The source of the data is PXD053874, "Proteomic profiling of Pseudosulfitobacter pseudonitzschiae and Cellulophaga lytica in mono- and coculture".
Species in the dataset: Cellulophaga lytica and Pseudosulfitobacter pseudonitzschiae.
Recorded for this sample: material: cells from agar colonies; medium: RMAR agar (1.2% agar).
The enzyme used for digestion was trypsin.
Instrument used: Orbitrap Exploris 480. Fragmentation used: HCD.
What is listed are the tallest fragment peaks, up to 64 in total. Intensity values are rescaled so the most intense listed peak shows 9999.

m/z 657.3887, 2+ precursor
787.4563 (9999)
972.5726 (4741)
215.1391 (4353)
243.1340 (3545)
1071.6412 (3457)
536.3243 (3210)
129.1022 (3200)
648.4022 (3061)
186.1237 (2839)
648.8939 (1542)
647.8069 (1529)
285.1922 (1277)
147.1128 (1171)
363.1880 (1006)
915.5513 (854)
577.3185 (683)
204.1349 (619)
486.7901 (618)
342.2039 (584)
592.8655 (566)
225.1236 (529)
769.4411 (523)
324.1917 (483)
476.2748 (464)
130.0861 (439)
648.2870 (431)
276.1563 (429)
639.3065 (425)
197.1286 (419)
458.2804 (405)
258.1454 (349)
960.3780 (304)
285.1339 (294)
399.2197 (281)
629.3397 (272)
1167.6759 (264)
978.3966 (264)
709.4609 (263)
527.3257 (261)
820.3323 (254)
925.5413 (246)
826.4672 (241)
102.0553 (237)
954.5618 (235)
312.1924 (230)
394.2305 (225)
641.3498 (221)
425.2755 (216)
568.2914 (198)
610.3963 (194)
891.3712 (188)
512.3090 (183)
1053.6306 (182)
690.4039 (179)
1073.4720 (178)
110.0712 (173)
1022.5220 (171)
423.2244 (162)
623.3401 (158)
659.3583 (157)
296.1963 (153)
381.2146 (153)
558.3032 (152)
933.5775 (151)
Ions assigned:
147.1128  y1 +K
276.1563  y2 +E
363.1880  y3 +S
476.2748  y4 +L
577.3185  y5 +T
690.4039  y6 +L
787.4563  y7 +P
394.2305  y7²⁺
915.5513  y8 +K
458.2804  y8²⁺
972.5726  y9 +G
486.7901  y9²⁺
1071.6412  y10 +V
536.3243  y10²⁺
592.8655  y11²⁺ +I
243.1340  b2 +EI
342.2039  b3 +V
399.2197  b4 +G
129.1022  y1-H2O
130.0861  y1-NH3
258.1454  y2-H2O
769.4411  y7-H2O
954.5618  y9-H2O
1053.6306  y10-H2O
225.1236  b2-H2O
324.1917  b3-H2O
381.2146  b4-H2O
933.5775  b9-H2O
102.0553  a1
215.1391  a2
186.1237  int GK
285.1922  int VGK
312.1924  int PLT
425.2755  int PLTL
512.3090  int PLTLS
641.3498  int PLTLSE
Top hit: EIVGKPLTLSEK (firm)
Calculated monoisotopic mass: 1312.7602 Da
Matched intensity: 79%
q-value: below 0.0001
Organism: Cellulophaga lytica
Observed mass: 1312.763 Da